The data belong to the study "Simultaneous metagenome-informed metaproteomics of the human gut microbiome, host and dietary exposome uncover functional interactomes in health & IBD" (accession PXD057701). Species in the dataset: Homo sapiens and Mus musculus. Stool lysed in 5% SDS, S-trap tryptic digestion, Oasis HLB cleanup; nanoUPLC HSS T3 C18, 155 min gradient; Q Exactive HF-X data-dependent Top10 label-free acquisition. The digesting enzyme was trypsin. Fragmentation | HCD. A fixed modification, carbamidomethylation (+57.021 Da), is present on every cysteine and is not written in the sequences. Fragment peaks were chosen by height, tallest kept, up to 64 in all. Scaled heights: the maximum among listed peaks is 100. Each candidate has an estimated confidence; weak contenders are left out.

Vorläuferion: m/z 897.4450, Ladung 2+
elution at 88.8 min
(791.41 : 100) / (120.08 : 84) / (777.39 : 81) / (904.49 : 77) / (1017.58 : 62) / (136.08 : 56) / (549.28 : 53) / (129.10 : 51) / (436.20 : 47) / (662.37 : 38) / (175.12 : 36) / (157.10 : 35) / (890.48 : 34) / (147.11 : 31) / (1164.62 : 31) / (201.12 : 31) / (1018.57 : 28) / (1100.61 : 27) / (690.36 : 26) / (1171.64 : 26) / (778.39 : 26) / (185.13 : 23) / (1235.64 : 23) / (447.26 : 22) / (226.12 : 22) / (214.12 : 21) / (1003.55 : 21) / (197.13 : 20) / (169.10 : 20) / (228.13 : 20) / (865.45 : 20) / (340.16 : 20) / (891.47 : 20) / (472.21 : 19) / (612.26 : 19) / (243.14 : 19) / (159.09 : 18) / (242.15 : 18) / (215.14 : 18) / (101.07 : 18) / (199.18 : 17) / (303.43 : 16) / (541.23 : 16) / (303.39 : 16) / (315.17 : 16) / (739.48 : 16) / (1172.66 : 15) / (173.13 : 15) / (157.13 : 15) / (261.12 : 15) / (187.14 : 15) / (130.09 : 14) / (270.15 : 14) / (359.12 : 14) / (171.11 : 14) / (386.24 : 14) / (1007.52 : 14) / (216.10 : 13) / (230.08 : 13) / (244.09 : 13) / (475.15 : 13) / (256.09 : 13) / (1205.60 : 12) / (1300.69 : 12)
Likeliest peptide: GVGTDEAM(ox)LIEILCTR
How sure: 0.99
Monoisotopic mass: 1792.8699 Da; Error: +3.1 ppm; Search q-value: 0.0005; Measured neutral mass: 1792.875 Da
Ions assigned: 129.10 a2, 157.10 b2, 175.12 y1, 214.12 b3, 315.17 b4, 436.20 y3, 541.23 b6-H2O, 549.28 y4, 612.26 b7-H2O, 662.37 y5, 791.41 y6, 865.45 precursor-CH4SO++, 904.49 y7, 1017.58 y8, 1164.62 y9, 1235.64 y10